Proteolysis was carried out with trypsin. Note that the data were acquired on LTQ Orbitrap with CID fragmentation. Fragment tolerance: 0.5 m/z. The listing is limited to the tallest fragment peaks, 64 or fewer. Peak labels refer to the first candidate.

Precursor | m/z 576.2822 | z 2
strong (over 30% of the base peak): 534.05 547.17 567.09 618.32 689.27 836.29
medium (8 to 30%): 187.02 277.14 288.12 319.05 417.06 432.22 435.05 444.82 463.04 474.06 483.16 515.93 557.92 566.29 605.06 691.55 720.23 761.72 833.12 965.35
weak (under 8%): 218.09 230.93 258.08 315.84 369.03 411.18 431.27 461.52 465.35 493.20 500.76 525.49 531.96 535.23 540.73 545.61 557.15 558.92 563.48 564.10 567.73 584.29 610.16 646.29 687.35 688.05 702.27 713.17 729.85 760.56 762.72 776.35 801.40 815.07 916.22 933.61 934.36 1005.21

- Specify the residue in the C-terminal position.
  The residue is lysine (K).

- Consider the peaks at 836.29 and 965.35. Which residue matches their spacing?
  They sit 129.06 apart, and that matches glutamate (E) (residue mass 129.04).

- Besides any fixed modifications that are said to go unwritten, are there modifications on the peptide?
  No reportable modification.

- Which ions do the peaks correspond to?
  218.09 y2 +AK, 319.05 y3 +T, 432.22 y4 +I, 547.17 y5 +D, 618.32 y6 +A, 689.27 y7 +A, 836.29 y8 +F, 965.35 y9 +E, 483.16 y9++, 540.73 y10++ +D, 187.02 b2 +AD, 315.84 b3 +E, 463.04 b4 +F, 534.05 b5 +A, 605.06 b6 +A, 720.23 b7 +D, 833.12 b8 +I, 934.36 b9 +T, 1005.21 b10 +A, 916.22 b9-H2O, 288.12 a3, 435.05 a4, 567.09 precursor-H2O++, 535.23 b5 13C

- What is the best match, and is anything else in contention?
  ADEFAADITAK, probability 0.99

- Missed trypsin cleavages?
  No, none.

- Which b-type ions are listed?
  b2, b3, b4, b5, b6, b7, b8, b9 and b10.